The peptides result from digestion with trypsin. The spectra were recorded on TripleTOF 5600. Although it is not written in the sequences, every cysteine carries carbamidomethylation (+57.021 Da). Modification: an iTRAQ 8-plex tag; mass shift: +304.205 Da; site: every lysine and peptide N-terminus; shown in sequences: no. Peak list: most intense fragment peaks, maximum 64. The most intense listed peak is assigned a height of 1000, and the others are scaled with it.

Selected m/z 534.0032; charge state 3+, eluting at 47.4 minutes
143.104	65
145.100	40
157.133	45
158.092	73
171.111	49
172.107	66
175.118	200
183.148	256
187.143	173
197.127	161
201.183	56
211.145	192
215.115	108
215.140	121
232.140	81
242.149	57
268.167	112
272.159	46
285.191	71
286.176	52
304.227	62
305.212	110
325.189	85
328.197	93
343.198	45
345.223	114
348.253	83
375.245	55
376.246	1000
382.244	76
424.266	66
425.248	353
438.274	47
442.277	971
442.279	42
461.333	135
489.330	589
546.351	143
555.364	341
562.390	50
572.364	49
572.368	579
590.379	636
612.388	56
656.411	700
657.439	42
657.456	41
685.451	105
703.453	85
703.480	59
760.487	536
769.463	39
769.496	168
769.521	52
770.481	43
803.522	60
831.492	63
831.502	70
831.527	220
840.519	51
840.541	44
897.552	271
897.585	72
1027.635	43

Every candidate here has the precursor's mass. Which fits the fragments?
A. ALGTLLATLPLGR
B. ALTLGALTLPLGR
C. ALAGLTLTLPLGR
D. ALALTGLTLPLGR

The answer is ALTLGALTLPLGR, option B.

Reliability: very high, 99%
Fragment matches: 175.118 [y(1)]; 232.140 [y(2)]; 345.223 [y(3)]; 442.277 [y(4)]; 555.364 [y(5)]; 656.411 [y(6)]; 769.496 [y(7)]; 840.541 [y(8)]; 897.552 [y(9)]; 376.246 [b(1)]; 489.330 [b(2)]; 590.379 [b(3)]; 703.453 [b(4)]; 760.487 [b(5)]; 831.527 [b(6)]; 158.092 [y(1)-NH3]; 215.115 [y(2)-NH3]; 328.197 [y(3)-NH3]; 424.266 [y(4)-H2O]; 425.248 [y(4)-NH3]; 572.368 [b(3)-H2O]; 685.451 [b(4)-H2O]; 1027.635 [b(8)-H2O]; 348.253 [a(1)]; 461.333 [a(2)]; 562.390 [a(3)]; 171.111 [int(LG)]; 183.148 [int(LP-CO)]; 187.143 [int(LT-CO)]; 197.127 [int(LT-H2O)]; 211.145 [int(LP)]; 215.140 [int(LT)]; 242.149 [int(LGA)]; 268.167 [int(PLG)]; 272.159 [int(TLG)]; 286.176 [int(ALT)]; 343.198 [int(TLGA)]; 305.212 [intact tag]